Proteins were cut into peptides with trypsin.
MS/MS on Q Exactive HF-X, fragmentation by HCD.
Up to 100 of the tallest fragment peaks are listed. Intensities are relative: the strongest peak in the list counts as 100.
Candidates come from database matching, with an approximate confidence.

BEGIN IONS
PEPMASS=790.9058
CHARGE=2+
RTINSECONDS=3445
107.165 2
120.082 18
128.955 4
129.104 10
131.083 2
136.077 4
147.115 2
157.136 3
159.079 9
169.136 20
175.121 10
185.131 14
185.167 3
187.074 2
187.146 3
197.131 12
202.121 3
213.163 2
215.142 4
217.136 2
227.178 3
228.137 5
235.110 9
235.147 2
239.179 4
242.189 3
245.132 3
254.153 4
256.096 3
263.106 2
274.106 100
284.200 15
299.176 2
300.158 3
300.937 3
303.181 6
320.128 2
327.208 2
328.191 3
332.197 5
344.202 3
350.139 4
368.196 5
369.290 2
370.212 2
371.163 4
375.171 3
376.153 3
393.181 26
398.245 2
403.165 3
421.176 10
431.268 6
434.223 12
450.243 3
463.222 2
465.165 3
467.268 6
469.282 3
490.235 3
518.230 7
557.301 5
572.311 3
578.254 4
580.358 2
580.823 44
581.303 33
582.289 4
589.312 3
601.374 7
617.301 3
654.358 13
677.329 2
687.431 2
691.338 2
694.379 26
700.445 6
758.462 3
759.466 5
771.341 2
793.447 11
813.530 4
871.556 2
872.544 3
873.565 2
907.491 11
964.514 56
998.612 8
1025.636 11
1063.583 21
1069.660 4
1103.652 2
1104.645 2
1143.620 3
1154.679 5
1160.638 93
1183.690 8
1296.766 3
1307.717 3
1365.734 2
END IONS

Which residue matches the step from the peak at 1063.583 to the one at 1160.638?
Between the peaks lies a gap of 97.055, matching proline (P), for which the residue mass is 97.053.

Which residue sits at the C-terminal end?
It is arginine (R).

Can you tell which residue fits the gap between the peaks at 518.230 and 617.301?
The step is 99.071; valine (V) has residue mass 99.068 and matches it.

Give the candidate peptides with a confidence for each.
TGDFPVGNVIFMQR
Est. probability: 99%

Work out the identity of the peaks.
{"120.08": "imm F", "131.08": "a2", "159.08": "b2", "169.14": "internal PV-CO", "175.12": "y1", "185.17": "internal VI-CO", "197.13": "internal PV", "213.16": "internal VI", "217.14": "internal FP-CO", "235.11": "internal DF-CO", "245.13": "internal FP", "254.15": "internal PVG", "256.10": "b3-H2O", "263.11": "internal DF", "274.11": "b3", "303.18": "y2", "320.13": "internal GDF", "327.21": "internal NVI", "344.20": "internal FPV", "368.20": "internal PVGN", "370.21": "internal VGNV", "393.18": "a4", "403.17": "b4-H2O", "421.18": "b4", "434.22": "y3", "467.27": "internal PVGNV", "490.24": "a5", "518.23": "b5", "572.31": "y10-NH3²⁺", "580.82": "y10²⁺", "617.30": "b6", "654.36": "y11²⁺", "694.38": "y5", "771.34": "b8-NH3", "793.45": "y6", "907.49": "y7", "964.51": "y8", "1063.58": "y9", "1143.62": "y10-NH3", "1160.64": "y10", "1307.72": "y11"}

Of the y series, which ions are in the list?
y1, y2, y3, y5, y6, y7, y8, y9, y10 and y11.

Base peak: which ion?
The peak at m/z 274.106 belongs to b3, i.e. the first 3 residues (TGD), charge 1+.

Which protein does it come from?
Lactoylglutathione lyase related lyase (C122C_0951, A0A9Q3SY66, Leuconostoc gasicomitatum), residues 35 to 48.

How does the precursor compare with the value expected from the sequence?
Referenced to the computed m/z of 790.8981, the error is +9.7 ppm.